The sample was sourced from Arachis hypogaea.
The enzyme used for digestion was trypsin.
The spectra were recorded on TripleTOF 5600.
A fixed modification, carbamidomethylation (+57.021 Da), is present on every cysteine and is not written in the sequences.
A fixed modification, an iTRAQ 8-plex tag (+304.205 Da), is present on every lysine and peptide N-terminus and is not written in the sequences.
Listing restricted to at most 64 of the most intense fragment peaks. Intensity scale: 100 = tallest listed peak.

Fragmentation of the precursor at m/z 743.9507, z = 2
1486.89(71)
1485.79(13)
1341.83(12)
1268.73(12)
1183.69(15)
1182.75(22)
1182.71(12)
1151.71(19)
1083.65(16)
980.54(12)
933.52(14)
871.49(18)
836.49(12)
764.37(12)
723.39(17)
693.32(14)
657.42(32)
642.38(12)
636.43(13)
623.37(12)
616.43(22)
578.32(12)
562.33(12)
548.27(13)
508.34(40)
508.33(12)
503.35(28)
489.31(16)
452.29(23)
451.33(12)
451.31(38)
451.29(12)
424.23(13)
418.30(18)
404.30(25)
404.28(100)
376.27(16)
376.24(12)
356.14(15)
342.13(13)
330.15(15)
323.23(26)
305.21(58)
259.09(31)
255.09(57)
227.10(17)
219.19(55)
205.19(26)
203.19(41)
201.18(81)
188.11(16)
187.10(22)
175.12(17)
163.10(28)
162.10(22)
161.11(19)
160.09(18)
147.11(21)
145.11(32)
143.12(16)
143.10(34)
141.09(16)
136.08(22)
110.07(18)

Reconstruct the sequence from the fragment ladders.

Precursor m/z 743.9507 at 2+ works out to 1485.887 Da neutral mass.

Here is the y series, read from the C-terminus and starting from water plus a proton (19.018):
y1 451.31: +432.29 = K(+304.21)
y2 508.34: +57.03 = G
y3 623.37: +115.03 = D
y5 871.49: +248.12 = a gap that could be F + T
y7 1083.65: +212.16 = a gap that could be L/I + V
What is left from the last y ion to MH+: 403.24 = V with the terminal +304.21

Beginning at a proton (1.007), read the b ions from the N-terminus:
b1 404.28: +403.27 = V with the terminal +304.21
b2 503.35: +99.07 = V
b3 616.43: +113.08 = L/I

That gives VVL(248.12 Da)DGK; these steps do not settle the rest. I and L are not distinguished.

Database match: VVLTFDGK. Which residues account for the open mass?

248.12 = TF (calculated 248.116)
Total: 1485.902 Da calculated, 1485.887 Da from the precursor.

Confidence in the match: good, 95%
Explained peaks: 404.28 b1+, 305.21 whole tag, 508.34 y2+, 451.31 y1+, 503.35 b2+, 616.43 b3+, 871.49 y5+, 1083.65 y7+, 623.37 y3+